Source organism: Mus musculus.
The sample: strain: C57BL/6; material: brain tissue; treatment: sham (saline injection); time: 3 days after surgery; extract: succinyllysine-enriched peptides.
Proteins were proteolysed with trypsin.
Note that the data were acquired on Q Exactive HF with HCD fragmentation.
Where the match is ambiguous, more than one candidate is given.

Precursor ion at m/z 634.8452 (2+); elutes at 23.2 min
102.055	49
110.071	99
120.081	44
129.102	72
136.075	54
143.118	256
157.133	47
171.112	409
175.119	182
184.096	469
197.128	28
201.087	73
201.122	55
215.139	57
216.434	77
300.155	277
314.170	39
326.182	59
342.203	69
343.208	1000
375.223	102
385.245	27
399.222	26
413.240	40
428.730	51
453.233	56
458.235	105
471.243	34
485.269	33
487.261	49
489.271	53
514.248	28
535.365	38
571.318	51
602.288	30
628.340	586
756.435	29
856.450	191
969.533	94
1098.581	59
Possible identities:
  VAELK(succ)GLDPAR, probable
Mods: succinylation on K5; Molecular formula: C55H93N15O19; Calculated mass: 1267.6772 Da; Intensity explained: 74%; Peptide ends: one end was not made by the enzyme
Assignments: 343.208 y(3), 628.340 y(6), 171.112 b(2), 300.155 b(3), 143.118 a(2), 856.450 y(7), 175.119 y(1), 458.235 y(4), 969.533 y(8), 201.087 int. AE, 342.203 int. LK(succ), 1098.581 y(9), 326.182 y(3)-17, 453.233 int. ELK(succ)-18, 571.318 y(5), 428.730 y(7)(2+), 102.055 E immonium, 413.240 b(4), 314.170 int. AEL, 471.243 int. ELK(succ), 485.269 y(8)(2+), 514.248 int. K(succ)GLD, 385.245 a(4), 399.222 int. LK(succ)G